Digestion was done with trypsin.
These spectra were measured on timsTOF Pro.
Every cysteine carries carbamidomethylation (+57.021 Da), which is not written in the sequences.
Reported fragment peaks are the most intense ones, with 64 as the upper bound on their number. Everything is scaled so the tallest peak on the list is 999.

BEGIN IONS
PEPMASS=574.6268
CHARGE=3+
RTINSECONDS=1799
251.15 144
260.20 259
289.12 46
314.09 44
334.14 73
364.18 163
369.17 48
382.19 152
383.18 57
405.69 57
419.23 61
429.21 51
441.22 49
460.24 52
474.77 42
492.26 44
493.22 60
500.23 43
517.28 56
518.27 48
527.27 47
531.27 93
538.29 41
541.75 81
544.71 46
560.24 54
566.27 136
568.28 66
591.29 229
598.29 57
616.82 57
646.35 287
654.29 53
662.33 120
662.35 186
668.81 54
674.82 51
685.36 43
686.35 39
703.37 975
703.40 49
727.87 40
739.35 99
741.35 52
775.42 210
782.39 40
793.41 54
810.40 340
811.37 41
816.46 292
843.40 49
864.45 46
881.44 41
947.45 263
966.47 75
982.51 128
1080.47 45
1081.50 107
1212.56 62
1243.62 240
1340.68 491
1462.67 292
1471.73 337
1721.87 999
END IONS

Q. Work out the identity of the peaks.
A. 251.15 -> b2, 260.20 -> y2, 364.18 -> b3-18, 382.19 -> b3, 405.69 -> b7^2+, 429.21 -> internal-PPYA, 492.26 -> y9^2+, 566.27 -> internal-PPYAH, 591.29 -> y5, 616.82 -> b11^2+, 662.33 -> y6, 727.87 -> y13-17^2+, 739.35 -> b6, 775.42 -> y7, 782.39 -> a7, 810.40 -> b7, 947.45 -> b8, 966.47 -> y9-17, 1243.62 -> y11, 1340.68 -> y12, 1462.67 -> b13, 1471.73 -> y13, 1721.87 -> precursor

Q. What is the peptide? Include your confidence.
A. HIMPPYAHLATDDLK [0.99]

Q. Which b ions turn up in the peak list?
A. b2, b3, b6, b7, b8, b11 and b13.

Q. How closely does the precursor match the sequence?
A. Calculation gives m/z 574.6275, hence an error of -1.2 ppm.

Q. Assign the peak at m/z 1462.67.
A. m/z 1462.67 is identified as b13, representing the first 13 residues (HIMPPYAHLATDD), charge 1+.